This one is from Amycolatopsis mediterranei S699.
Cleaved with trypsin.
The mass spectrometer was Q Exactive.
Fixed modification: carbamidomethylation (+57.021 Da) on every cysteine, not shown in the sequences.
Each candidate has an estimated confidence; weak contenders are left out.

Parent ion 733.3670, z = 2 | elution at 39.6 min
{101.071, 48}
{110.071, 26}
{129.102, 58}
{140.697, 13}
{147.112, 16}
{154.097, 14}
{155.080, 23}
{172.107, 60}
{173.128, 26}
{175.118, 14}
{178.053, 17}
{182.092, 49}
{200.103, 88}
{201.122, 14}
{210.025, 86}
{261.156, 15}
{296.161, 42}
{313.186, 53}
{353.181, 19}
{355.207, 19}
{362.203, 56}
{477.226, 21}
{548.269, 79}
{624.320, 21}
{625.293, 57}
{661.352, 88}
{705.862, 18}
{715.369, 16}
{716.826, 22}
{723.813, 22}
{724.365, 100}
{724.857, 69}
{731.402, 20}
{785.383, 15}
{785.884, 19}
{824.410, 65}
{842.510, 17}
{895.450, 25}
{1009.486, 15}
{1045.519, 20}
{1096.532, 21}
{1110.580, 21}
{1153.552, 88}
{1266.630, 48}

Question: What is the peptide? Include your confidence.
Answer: {"QALGSNAYLADTNK": "99%"}

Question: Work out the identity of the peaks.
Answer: 724.365 [p-H2O^2], 661.352 [y6], 1153.552 [y11], 200.103 [b2], 548.269 [y5], 724.857 [p-NH3^2], 824.410 [y7], 172.107 [a2], 129.102 [y1-H2O], 625.293 [b7-NH3], 362.203 [y3], 313.186 [b3], 182.092 [b2-H2O], 101.071 [a1], 1266.630 [y12], 296.161 [b3-NH3], 895.450 [y8], 624.320 [b7-H2O], 1096.532 [y10], 477.226 [y4], 353.181 [b4-NH3], 147.112 [y1], 1009.486 [y9], 261.156 [y2]

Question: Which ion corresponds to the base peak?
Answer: Ion: p-H2O^2. m/z: 724.365. Corresponds to the whole peptide after loss of water.

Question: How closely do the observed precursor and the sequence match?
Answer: The computed m/z is 733.3677; the error is therefore -1.0 ppm.